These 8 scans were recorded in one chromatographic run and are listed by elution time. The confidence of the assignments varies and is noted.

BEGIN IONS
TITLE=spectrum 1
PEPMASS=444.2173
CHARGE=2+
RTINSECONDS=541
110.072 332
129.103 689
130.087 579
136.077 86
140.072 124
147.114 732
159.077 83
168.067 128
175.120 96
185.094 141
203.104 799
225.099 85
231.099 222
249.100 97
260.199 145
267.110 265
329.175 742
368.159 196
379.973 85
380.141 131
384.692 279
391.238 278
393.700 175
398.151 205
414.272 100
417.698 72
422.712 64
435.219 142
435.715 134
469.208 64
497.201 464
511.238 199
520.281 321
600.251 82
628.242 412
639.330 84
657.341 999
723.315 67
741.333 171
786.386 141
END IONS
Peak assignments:
m/z 657.341: y(5)+
m/z 203.104: a(2)+
m/z 329.175: y(5)++
m/z 147.114: y(1)+
m/z 129.103: y(1)-H2O+
m/z 130.087: y(1)-NH3+
m/z 497.201: b(4)+
m/z 628.242: b(5)+
m/z 110.072: imm H
m/z 520.281: y(4)+
m/z 384.692: y(6)-H2O++
m/z 391.238: y(3)+
m/z 267.110: EH internal
m/z 231.099: b(2)+
m/z 398.151: HEM internal
m/z 511.238: HEML internal
m/z 368.159: b(3)+
m/z 393.700: y(6)++
m/z 741.333: b(6)+
m/z 260.199: y(2)+
m/z 435.219: prec-H2O++
m/z 786.386: y(6)+
m/z 380.141: HEM-H2O internal
m/z 249.100: EH-H2O internal
m/z 639.330: y(5)-H2O+
m/z 600.251: a(5)+
m/z 723.315: b(6)-H2O+
m/z 469.208: a(4)+
Call: TEHEMLK
Confidence: very likely, 90%
Runners-up: none
Modified residues: none
Calculated mass: 886.4219 Da
Share of listed intensity explained: 88%
Precursor neutral mass: 886.420 Da
Stretches of unproven order: none

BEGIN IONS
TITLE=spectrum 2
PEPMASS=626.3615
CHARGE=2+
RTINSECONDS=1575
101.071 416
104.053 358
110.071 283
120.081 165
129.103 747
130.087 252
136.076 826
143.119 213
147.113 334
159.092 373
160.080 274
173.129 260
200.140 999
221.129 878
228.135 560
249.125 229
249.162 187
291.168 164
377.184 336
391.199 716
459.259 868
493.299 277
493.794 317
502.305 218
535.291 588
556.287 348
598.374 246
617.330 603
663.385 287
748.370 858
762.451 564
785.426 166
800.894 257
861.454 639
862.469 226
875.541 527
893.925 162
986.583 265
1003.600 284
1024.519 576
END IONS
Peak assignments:
m/z 221.129: a(2)+
m/z 129.103: y(1)-H2O+
m/z 535.291: y(5)+
m/z 762.451: y(7)+
m/z 875.541: y(8)+
m/z 101.071: imm Q
m/z 377.184: b(3)+
m/z 147.113: y(1)+
m/z 493.794: y(9)-NH3++
m/z 663.385: y(6)+
m/z 1003.600: y(9)+
m/z 493.299: y(9)-H2O++
m/z 130.087: y(1)-NH3+
m/z 249.125: b(2)+
m/z 502.305: y(9)++
m/z 120.081: imm F
m/z 291.168: y(3)+
Call: TFQIVKPFGSK
Confidence: near certain, 99%
Runners-up: none
Modified residues: none
Calculated mass: 1250.7023 Da
Share of listed intensity explained: 39%
Precursor neutral mass: 1250.708 Da
Stretches of unproven order: T1-F2, P7-F8, G9-S10
Probable co-eluting peptide: NLYIMGTPASGK/2 at m/z 626.33, with b(2)+ 228.135, b(3)+ 391.199, y(5)+ 459.259, y(7)+ 617.330, y(8)+ 748.370, y(9)+ 861.454, y(10)+ 1024.519

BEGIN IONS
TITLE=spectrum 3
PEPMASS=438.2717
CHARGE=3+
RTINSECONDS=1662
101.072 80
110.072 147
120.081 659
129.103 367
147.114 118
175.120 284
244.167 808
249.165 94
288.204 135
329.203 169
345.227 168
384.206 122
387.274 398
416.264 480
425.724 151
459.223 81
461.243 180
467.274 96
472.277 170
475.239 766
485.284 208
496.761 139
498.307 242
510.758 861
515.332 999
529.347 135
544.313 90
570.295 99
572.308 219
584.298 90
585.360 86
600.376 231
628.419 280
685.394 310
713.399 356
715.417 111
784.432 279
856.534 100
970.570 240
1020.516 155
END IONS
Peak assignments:
m/z 515.332: y(4)+
m/z 387.274: y(3)+
m/z 685.394: b(6)+
m/z 175.120: y(1)+
m/z 628.419: y(5)+
m/z 498.307: y(4)-NH3+
m/z 970.570: y(8)+
m/z 572.308: b(5)+
m/z 288.204: y(2)+
m/z 856.534: y(7)+
m/z 544.313: a(5)+
m/z 459.223: TKND internal
m/z 101.072: imm Q
Call: ITKNDLLQVIR
Confidence: near certain, 99%
Runners-up: none
Modified residues: none
Calculated mass: 1311.7874 Da
Share of listed intensity explained: 32%
Precursor neutral mass: 1311.793 Da
Stretches of unproven order: I1-K3

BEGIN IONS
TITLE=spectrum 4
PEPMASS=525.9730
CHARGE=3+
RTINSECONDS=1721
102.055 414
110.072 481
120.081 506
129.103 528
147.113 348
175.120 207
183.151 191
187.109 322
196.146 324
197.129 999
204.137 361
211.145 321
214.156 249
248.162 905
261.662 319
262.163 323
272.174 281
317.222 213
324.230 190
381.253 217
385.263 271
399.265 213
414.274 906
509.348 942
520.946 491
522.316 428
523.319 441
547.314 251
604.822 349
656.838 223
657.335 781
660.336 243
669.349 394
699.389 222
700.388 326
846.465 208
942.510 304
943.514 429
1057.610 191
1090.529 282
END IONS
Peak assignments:
m/z 110.072: imm H
m/z 522.316: y(4)+
m/z 102.055: imm E
m/z 261.662: y(4)++
m/z 272.174: y(2)+
m/z 385.263: y(3)+
m/z 699.389: b(7)+
m/z 175.120: y(1)+
Call: ASLRDGVLELHLPR
Confidence: very likely, 90%
Runners-up: none
Modified residues: none
Calculated mass: 1574.8893 Da
Share of listed intensity explained: 17%
Precursor neutral mass: 1574.897 Da
Stretches of unproven order: A1-V7, L8-L10

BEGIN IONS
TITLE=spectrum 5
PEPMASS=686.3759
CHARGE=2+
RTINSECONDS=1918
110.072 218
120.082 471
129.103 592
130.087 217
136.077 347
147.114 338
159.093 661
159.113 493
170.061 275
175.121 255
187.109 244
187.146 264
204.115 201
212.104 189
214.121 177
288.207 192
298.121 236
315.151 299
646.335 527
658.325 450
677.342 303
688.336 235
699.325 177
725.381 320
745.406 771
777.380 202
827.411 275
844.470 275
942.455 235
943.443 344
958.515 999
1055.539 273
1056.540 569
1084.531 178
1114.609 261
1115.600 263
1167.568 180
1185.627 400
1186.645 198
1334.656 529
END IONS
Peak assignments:
m/z 958.515: y(8)+
m/z 745.406: y(6)+
m/z 159.093: imm W
m/z 646.335: y(5)+
m/z 159.113: a(2)+
m/z 844.470: y(7)+
m/z 1114.609: y(10)+
m/z 175.121: y(1)+
m/z 187.109: b(2)+
Call: SVAGVNVVGVWER
Confidence: near certain, 99%
Runners-up: none
Modified residues: none
Calculated mass: 1370.7306 Da
Share of listed intensity explained: 33%
Precursor neutral mass: 1370.737 Da
Stretches of unproven order: S1-V2, G4-V5, G9-E12

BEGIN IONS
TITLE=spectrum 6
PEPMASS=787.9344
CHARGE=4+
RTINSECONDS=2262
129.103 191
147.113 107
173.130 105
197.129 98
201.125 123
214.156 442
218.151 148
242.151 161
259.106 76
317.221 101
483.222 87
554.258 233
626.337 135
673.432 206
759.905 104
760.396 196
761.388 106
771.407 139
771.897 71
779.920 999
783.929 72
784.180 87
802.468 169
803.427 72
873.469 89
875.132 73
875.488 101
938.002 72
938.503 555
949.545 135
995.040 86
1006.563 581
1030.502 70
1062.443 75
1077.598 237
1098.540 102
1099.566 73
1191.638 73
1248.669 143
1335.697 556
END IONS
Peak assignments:
m/z 760.396: y(6)+
m/z 873.469: y(7)+
Call: IADKVLAQLEGHYGIKPVGTGQIDDLLER
Confidence: toss-up, 60%
Runners-up: another sequence or form (toss-up, 40%)
Precursor neutral mass: 3147.708 Da
Probable co-eluting peptide: QISGNAGFEGSIVVAK/2 at m/z 788.93, with y(1)+ 147.113, y(2)+ 218.151, b(2)+ 242.151, y(3)+ 317.221, y(8)+ 802.468, y(10)+ 1006.563, y(11)+ 1077.598, y(12)+ 1191.638, y(14)+ 1335.697

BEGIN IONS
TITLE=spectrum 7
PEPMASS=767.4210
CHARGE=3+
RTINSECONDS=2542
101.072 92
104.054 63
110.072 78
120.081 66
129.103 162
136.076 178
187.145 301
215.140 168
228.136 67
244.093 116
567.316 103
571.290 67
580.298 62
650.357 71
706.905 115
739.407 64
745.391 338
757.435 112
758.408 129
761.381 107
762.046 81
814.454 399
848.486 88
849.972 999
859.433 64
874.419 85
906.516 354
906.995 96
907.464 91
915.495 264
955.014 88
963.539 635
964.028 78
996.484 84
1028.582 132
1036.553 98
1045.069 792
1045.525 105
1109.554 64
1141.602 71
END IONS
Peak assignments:
m/z 745.391: y(7)+
m/z 915.495: y(9)+
m/z 1028.582: y(10)+
m/z 101.072: imm Q
m/z 874.419: b(8)+
m/z 571.290: b(11)-H2O++
m/z 120.081: imm F
m/z 580.298: b(11)++
Call: KNGFSDPQLATILGLPSSLDAR
Confidence: toss-up, 60%
Runners-up: another sequence or form (toss-up, 40%)
Precursor neutral mass: 2299.241 Da

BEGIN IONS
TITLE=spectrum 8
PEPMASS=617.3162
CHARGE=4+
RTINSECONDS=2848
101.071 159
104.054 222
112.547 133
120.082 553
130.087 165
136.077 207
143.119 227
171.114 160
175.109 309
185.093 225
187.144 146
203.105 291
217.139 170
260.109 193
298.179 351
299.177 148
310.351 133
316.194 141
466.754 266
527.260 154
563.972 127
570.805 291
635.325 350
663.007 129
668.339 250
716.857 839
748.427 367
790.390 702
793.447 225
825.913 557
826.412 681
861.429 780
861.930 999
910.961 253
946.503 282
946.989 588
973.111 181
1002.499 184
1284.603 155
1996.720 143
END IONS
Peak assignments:
m/z 861.930: y(14)++ isotope
m/z 716.857: y(11)++
m/z 861.429: y(14)++
m/z 790.390: y(12)++
m/z 826.412: y(13)++ isotope
m/z 825.913: y(13)++
m/z 120.082: imm F
m/z 298.179: b(3)-H2O+
m/z 635.325: y(10)++
m/z 175.109: a(2)+
m/z 203.105: b(2)+
m/z 570.805: y(9)++
m/z 466.754: y(7)++
m/z 910.961: y(15)++
m/z 143.119: AV-CO internal
m/z 185.093: b(2)-H2O+
m/z 104.054: imm M
m/z 136.077: imm Y
m/z 260.109: MQ internal
m/z 171.114: AV internal
m/z 101.071: imm Q
m/z 527.260: y(12)+++
m/z 316.194: b(3)+
Call: TTLMQAVAAFYEAHPELDRFR
Confidence: very likely, 90%
Runners-up: none
Modified residues: none
Calculated mass: 2465.2162 Da
Share of listed intensity explained: 72%
Precursor neutral mass: 2465.236 Da
Stretches of unproven order: M4-A6, A13-H14, P15-R21

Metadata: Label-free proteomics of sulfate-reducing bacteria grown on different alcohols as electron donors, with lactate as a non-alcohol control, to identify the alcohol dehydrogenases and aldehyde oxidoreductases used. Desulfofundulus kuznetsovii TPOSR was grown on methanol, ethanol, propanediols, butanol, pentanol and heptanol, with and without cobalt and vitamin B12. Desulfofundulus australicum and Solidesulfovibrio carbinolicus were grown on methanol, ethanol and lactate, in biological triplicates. Recorded for this sample: material: cells; genotype: wild type; treatment: electron donor: methanol; dose: 20 mM; medium: sulfate basal medium with cobalt and vitamin B12; time: mid-exponential phase. Protease used: trypsin. Instrument: Orbitrap Exploris 480, HCD.